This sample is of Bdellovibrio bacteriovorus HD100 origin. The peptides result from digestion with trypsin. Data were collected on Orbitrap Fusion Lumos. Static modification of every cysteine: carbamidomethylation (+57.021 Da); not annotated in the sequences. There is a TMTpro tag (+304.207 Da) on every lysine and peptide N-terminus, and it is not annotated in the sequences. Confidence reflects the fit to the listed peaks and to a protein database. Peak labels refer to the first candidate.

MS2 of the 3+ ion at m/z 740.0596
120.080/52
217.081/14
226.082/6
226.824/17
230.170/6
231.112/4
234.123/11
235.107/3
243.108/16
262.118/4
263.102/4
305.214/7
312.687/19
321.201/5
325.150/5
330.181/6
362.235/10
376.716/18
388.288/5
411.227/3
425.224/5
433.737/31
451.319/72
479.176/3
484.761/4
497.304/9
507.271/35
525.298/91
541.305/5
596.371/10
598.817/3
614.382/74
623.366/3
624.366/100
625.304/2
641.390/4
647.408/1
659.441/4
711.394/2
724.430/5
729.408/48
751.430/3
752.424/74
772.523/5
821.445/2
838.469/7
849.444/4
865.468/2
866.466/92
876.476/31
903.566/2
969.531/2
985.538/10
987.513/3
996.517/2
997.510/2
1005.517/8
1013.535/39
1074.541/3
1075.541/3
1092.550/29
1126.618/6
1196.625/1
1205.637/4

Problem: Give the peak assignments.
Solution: immonium F 120.080, internal-SE 217.081, internal-NF-28 234.123, internal-FD-28 235.107, internal-QN 243.108, internal-NF 262.118, internal-FD 263.102, intact tag 305.214, b1 362.235, y1 451.319, internal-SEFD 479.176, a2 497.304, b2 525.298, a3 596.371, y2 614.382, b3 624.366, y3-18 711.394, a4 724.430, y3 729.408, b4 752.424, a5 838.469, b5-17 849.444, b5 866.466, y4 876.476, a6 985.538, y5-18 987.513, b6-17 996.517, y5 1005.517, b6 1013.535, y6-18 1074.541, y6-18 iso1 1075.541, y6 1092.550, b7 1126.618, b8-17 1196.625, y7 1205.637

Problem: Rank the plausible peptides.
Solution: GYVQNFISEFDYK
How sure: 99%
Also possible: none in contention